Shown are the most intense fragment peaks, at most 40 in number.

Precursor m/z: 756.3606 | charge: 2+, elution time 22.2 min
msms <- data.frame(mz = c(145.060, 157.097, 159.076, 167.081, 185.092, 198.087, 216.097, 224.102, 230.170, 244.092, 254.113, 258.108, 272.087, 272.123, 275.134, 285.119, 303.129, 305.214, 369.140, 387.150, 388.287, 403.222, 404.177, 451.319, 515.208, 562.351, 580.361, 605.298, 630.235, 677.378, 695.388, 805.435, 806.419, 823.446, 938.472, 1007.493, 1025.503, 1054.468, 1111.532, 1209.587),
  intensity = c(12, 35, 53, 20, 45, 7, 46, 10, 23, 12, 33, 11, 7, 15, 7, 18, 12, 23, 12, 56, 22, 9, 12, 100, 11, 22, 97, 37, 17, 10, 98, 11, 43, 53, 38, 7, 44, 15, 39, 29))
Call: SAGSPSSDQDEK[TMTpro], very strong
Cleavages seen: 9 of 11; Taxon: Mus musculus; Precursor neutral mass: 1510.707 Da
Labelled peaks:
451.319	y1
580.361	y2
695.388	y3
823.446	y4
938.472	y5
1025.503	y6
1209.587	y8
605.298	y8++
159.076	b2
216.097	b3
303.129	b4
562.351	y2-H2O
677.378	y3-H2O
805.435	y4-H2O
806.419	y4-NH3
1007.493	y6-H2O
198.087	b3-H2O
285.119	b4-H2O
275.134	a4
145.060	int. GS
157.097	int. SP-CO
167.081	int. SP-H2O
185.092	int. SP
244.092	int. DQ
254.113	int. SPS-H2O
272.123	int. SPS
387.150	int. PSSD
515.208	int. PSSDQ
630.235	int. PSSDQD
305.214	intact tag

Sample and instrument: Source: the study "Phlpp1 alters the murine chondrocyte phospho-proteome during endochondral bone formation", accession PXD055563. Organism(s): Mus musculus. Proteins were proteolysed with trypsin. The spectra were recorded on Orbitrap Fusion Lumos.